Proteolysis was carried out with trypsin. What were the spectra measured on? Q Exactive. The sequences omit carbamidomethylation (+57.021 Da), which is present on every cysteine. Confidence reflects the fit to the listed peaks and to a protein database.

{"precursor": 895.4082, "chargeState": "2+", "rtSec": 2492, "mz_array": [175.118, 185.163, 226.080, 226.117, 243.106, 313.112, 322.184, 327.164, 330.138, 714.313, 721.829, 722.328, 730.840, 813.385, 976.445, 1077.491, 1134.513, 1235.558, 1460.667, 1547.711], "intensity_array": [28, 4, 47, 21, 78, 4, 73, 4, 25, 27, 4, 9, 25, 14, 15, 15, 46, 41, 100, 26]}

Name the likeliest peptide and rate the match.
#1 NQSPQTGTYVNYDFR 99%

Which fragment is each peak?
175.12 -> y1, 226.08 -> b2-17, 226.12 -> PQ internal, 243.11 -> b2, 313.11 -> b3-17, 322.18 -> y2, 327.16 -> PQT internal, 330.14 -> b3, 714.31 -> y5, 721.83 -> y12-18(2+), 722.33 -> y12-17(2+), 730.84 -> y12(2+), 813.39 -> y6, 976.45 -> y7, 1077.49 -> y8, 1134.51 -> y9, 1235.56 -> y10, 1460.67 -> y12, 1547.71 -> y13

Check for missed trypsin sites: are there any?
None were missed.

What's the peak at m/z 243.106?
For m/z 243.106, the assignment is b2: the first 2 residues (NQ), charge 1+.